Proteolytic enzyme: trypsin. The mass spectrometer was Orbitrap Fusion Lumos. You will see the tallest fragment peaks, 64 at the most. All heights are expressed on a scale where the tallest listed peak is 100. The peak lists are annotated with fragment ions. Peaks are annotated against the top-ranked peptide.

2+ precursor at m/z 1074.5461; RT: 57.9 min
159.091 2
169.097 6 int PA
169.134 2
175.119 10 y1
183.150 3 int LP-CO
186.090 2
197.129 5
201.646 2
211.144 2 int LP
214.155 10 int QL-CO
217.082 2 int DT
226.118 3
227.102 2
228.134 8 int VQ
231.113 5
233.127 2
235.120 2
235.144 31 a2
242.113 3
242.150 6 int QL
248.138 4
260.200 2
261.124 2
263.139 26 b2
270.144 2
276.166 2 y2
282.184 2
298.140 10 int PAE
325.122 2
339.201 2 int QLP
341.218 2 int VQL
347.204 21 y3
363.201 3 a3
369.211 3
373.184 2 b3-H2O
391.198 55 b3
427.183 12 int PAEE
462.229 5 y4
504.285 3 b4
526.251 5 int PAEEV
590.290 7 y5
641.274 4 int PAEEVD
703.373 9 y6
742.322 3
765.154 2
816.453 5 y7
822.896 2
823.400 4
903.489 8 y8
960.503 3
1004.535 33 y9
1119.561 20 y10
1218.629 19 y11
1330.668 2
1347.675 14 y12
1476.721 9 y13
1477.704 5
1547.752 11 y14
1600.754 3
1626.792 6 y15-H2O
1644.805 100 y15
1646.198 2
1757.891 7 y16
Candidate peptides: {"YVQLPAEEVDTSLLQDATR": 0.99}
Elemental formula: C93H150N24O34 | Monoisotopic mass: 2147.0746 Da | Intensity explained: 87% | Bond coverage: 17 of 18 | Neutral mass: 2147.078 Da